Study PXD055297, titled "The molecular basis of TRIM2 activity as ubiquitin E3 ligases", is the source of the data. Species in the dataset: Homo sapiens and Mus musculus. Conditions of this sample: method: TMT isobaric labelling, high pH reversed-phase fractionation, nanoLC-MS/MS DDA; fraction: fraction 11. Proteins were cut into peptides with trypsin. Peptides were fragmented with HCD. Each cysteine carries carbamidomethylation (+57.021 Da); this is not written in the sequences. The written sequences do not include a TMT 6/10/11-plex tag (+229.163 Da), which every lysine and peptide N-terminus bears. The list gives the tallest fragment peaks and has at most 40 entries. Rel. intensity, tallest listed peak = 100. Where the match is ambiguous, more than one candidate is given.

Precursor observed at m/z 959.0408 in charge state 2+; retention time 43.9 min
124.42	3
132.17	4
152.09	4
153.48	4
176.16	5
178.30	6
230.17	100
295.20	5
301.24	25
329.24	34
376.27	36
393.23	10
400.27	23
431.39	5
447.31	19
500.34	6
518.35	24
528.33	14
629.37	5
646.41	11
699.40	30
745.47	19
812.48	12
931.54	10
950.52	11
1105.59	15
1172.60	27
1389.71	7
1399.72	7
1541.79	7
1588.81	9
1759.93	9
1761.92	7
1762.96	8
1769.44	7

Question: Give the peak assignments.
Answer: 230.17 (tag ion); 376.27 (y1); 329.24 (b1); 699.40 (b5); 1172.60 (b10); 301.24 (a1); 518.35 (y3); 400.27 (b2); 745.47 (y5); 447.31 (y2); 1105.59 (y9); 528.33 (b3); 812.48 (b6); 646.41 (y4); 950.52 (precursor-NH3(2+)); 931.54 (y7); 500.34 (a3); 629.37 (y4-NH3)

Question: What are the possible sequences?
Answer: VAQGNLSSADVQAAK [confident]

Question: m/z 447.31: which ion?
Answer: The ion at m/z 447.31 is y2, corresponding to the last 2 residues (AK), charge 1+.

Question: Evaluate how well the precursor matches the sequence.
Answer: Theoretical m/z = 959.0439, thus error = -3.3 ppm.